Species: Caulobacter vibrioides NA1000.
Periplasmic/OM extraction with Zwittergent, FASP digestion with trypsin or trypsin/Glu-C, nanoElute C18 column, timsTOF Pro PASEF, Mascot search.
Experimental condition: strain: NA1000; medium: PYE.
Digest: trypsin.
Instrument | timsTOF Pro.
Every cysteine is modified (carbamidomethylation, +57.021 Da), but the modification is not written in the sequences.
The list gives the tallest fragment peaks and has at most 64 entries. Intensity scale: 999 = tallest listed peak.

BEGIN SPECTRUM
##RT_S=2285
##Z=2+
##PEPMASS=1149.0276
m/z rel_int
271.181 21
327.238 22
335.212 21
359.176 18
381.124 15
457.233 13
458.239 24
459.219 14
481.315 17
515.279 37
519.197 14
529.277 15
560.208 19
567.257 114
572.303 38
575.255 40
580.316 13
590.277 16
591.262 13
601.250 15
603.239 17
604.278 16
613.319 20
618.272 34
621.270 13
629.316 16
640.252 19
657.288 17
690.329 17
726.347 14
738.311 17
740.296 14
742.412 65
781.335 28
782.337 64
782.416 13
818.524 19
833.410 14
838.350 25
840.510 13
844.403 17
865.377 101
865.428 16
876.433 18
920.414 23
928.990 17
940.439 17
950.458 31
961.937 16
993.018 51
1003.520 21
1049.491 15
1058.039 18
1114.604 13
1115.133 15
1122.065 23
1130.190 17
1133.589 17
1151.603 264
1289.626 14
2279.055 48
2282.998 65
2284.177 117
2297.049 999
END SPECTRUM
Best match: LMNVCYGPLVNGNPNSPYCK, fairly confident, 90%
Formula: C99H153N27O30S3
Calculated mass: 2296.0439 Da
Intensity explained: 48%
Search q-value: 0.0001
Taxon: Caulobacter vibrioides
Specificity: one end was not made by the enzyme
Stretches of unproven order: L1-N3, P8-N13, P14-S16, P17-K20
Matched peaks: 567.26 -> y4, 865.38 -> y7, 920.41 -> y16 2+, 359.18 -> b3, 458.24 -> b4, 618.27 -> b5, 781.34 -> b6, 838.35 -> b7, 601.25 -> b5-NH3, 590.28 -> a5, 2297.05 -> prec